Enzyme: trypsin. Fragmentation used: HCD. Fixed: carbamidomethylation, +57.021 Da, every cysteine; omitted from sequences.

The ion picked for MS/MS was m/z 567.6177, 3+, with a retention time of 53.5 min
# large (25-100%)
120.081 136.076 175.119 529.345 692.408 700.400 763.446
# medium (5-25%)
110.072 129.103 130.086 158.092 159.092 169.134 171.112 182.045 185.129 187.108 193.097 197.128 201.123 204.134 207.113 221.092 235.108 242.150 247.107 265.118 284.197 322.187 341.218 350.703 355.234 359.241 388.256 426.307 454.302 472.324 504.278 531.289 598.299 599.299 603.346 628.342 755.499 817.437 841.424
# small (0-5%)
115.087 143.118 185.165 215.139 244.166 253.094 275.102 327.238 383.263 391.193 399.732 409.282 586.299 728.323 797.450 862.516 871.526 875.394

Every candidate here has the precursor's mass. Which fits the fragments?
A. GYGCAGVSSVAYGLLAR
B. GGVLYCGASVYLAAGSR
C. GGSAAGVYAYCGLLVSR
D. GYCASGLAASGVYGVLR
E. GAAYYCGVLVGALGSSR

Answer: A
b and y ions matched in the spectrum: 8 for A, 1 for B, 1 for C, 3 for D and 1 for E.

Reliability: 99%
Peaks accounted for:
mz,ion
136.076,imm. Y
158.092,y1-NH3
175.119,y1
193.097,a2
221.092,b2
284.197,internal GLL
355.234,internal GLLA
359.241,y3
472.324,y4
529.345,y5
692.408,y6
763.446,y7
862.516,y8